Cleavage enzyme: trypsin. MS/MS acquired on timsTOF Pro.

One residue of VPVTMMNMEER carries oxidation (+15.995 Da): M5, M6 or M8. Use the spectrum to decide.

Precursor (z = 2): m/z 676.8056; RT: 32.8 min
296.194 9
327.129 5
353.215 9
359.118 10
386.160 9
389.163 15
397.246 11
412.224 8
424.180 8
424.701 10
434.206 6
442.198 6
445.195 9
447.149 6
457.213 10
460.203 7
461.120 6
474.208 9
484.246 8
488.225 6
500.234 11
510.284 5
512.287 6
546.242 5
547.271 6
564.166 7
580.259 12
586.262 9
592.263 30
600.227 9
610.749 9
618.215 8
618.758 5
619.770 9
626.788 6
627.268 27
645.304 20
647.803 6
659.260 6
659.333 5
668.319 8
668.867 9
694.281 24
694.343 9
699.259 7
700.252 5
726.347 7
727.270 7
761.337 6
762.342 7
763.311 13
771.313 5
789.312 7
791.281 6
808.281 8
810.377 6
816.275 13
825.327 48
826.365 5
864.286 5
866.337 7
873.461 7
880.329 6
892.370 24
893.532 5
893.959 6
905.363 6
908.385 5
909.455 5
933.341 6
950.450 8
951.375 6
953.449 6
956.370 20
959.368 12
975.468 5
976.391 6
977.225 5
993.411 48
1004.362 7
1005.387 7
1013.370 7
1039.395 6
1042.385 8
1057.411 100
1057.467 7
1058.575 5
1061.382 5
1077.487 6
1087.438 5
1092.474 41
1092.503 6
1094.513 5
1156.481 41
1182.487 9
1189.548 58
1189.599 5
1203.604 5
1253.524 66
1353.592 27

Compatible with b6 at 659.333 and y5 at 694.281: M8. Not compatible: M6. M8 fits b6 at 659.333, y5 at 694.281 and y6 at 825.327; the alternative, M5, fails to. The modification is on M8: VPVTMMNM[Oxidation]EER.

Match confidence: high
Ion assignments:
b3	296.19
b4	397.25
b5-H2O	510.28
y10-NH3++	618.76
y10++	627.27
b6	659.33
y5	694.28
y6-NH3	808.28
y6	825.33
y7-CH4SO	892.37
y7	956.37
y8-CH4SO	993.41
y8-H2O	1039.40
y8	1057.41
y9	1156.48
y10	1253.52